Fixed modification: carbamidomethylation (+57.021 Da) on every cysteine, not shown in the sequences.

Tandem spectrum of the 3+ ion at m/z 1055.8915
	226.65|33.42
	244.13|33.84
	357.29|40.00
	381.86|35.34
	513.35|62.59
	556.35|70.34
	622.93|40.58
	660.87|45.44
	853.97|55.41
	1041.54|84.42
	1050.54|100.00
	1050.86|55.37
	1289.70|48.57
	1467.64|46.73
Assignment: KDGSASGTTLLEALDCILPPTRPTDK(+43.01)PLR (30%)
Observed mass: 3164.653 Da
Matched peaks: 556.35 = y4+; 660.87 = y11++; 853.97 = y14++ +CIL; 244.13 = b2+ +KD

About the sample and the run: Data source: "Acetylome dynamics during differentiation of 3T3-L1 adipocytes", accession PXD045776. The analysed material came from Mus musculus. Cleaved with trypsin. MS used: Q Exactive HF.